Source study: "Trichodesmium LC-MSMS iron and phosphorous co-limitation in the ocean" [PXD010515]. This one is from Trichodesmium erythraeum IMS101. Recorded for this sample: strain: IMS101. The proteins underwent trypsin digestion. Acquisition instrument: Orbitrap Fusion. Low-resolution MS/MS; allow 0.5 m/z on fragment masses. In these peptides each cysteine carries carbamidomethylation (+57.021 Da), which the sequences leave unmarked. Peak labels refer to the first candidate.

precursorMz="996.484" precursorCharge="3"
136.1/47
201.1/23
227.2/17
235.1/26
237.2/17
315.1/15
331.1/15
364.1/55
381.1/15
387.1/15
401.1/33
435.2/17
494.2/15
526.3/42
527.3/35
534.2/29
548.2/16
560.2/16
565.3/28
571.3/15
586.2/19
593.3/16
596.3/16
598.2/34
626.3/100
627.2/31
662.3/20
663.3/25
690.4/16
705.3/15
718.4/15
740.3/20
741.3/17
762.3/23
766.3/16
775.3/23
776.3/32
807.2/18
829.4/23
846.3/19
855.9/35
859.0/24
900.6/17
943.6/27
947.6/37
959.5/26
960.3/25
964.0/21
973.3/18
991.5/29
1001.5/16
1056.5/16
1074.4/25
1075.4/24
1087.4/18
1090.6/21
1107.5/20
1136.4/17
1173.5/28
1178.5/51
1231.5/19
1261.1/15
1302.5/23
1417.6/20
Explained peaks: 136.1 -> immonium Y; 201.1 -> b2 or y2-NH3; 315.1 -> y3; 364.1 -> b3; 435.2 -> a4; 526.3 -> y5; 560.2 -> b5; 663.3 -> y6; 690.4 -> b14++; 762.3 -> y7; 776.3 -> y14++
Candidate sequences:
1) AEYVPAM(+15.99)AM(+15.99)GAIAAGTDSLMIEVHPNPAK [60%]
2) AEYVPAMAM(+15.99)GAIAAGTDSLM(+15.99)IEVHPNPAK [15%]
3) AEYVPAM(+15.99)AMGAIAAGTDSLM(+15.99)IEVHPNPAK [10%]
Localization is not certain.
Source protein: 3-deoxy-D-arabinoheptulosonate-7-phosphate synthase (Tery_0171, Q11A11)